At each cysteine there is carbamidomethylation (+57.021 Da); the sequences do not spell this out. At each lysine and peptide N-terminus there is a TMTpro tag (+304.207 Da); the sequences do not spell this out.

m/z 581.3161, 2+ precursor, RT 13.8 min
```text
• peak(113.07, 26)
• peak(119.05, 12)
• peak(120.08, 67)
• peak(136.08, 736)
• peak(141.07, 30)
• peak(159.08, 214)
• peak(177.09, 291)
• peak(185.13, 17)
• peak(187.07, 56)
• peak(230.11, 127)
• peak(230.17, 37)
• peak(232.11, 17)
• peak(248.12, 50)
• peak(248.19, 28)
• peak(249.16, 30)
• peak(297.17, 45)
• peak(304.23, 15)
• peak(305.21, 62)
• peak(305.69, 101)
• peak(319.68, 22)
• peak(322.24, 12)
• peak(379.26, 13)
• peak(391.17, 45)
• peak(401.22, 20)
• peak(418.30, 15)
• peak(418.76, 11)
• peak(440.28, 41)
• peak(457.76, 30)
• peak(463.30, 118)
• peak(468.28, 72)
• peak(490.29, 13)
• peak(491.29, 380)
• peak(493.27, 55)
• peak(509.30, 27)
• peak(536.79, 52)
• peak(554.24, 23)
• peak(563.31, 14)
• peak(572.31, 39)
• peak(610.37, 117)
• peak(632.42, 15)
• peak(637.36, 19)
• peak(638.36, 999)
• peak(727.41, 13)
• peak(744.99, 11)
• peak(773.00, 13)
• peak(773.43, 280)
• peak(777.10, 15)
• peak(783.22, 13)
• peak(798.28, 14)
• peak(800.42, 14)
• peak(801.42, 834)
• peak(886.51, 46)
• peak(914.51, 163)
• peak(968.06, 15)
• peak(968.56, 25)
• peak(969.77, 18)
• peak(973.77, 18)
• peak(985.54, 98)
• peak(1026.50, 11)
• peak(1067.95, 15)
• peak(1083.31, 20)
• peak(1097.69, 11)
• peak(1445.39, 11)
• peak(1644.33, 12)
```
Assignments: y(2) +SA = 177.09, y(3) +A = 248.12, b(1) +W = 491.29, b(2) +F = 638.36, b(3) +Y = 801.42, b(4) +I = 914.51, b(5) +A = 985.54, y(2)-H2O = 159.08, y(3)-H2O = 230.11, a(1) = 463.30, a(2) = 610.37, a(3) = 773.43, a(4) = 886.51, prec-H2O(2+) = 572.31, internal IA = 185.13, imm(F) = 120.08, imm(Y) = 136.08, tag ion = 305.21
Potential peptides:
* WFYIASA (0.95)
Modifications: only the fixed ones; Formula: C52[13C]7H81N9[15N]2O13; Calculated monoisotopic mass: 1160.6191 Da; Error: -1.2 ppm; Bond coverage: 5 of 6; Observed mass: 1160.618 Da; Termini: one end was not made by the enzyme; Residues the ladder does not order: S6-A7

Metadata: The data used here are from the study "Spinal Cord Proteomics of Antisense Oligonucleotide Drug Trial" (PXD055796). Organism of origin: Homo sapiens. Conditions of this sample: run type: fraction series; material: spinal cord tissue; extract: high-pH reversed-phase peptide fraction; fraction: 24. Peptides were generated by digestion with trypsin. Note that the data were acquired on Orbitrap Astral with HCD fragmentation.